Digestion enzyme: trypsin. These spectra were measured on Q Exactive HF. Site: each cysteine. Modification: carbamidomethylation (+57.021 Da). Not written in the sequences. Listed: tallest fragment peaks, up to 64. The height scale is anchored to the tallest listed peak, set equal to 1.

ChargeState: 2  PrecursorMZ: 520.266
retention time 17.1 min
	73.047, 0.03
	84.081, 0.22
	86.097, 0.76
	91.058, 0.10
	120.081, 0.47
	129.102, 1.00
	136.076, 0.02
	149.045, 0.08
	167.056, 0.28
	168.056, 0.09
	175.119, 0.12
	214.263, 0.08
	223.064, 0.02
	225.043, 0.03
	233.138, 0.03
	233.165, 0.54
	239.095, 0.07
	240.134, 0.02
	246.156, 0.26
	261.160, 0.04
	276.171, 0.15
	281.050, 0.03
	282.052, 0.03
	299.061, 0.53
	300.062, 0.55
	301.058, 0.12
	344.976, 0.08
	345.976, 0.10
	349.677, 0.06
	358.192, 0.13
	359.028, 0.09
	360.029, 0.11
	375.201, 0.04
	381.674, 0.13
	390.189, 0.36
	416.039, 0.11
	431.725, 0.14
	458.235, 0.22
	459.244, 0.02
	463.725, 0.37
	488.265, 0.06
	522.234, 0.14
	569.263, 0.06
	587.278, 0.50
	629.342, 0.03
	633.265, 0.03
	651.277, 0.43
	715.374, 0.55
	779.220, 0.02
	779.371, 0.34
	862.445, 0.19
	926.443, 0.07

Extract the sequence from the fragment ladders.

The neutral mass calculated from the precursor m/z 520.266 and charge 2+ is 1038.517 Da.

The y series is read from the C-terminus and starts from water plus a proton (19.018):
y1 175.119: +156.101 = R
y2 246.156: +71.037 = A
y3 375.201: +129.045 = E
y4 522.234: +147.033 = M(+15.99)
y5 651.277: +129.043 = E
y6 779.371: +128.094 = K
y7 926.443: +147.072 = F
From the final y ion to the whole peptide (MH+): 113.08 = L/I

This spectrum was matched to IFKEM[+15.9949]EAR, which has a computed mass of 1038.517 Da. Caveat: nothing in these steps tells L from I.

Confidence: firm
Fragment assignments: K-NH3 immonium = 84.081, L/I immonium = 86.097, F immonium = 120.081, y1 = 175.119, a2 = 233.165, y2 = 246.156, b2 = 261.160, FK internal = 276.171, y6-CH4SO^2 = 358.192, y3 = 375.201, y6-NH3^2 = 381.674, y6^2 = 390.189, y7-CH4SO^2 = 431.725, y4-CH4SO = 458.235, y7^2 = 463.725, parent-CH4SO^2 = 488.265, y4 = 522.234, y5-CH4SO = 587.278, y5-H2O = 633.265, y5 = 651.277, y6-CH4SO = 715.374, y6 = 779.371, y7-CH4SO = 862.445, y7 = 926.443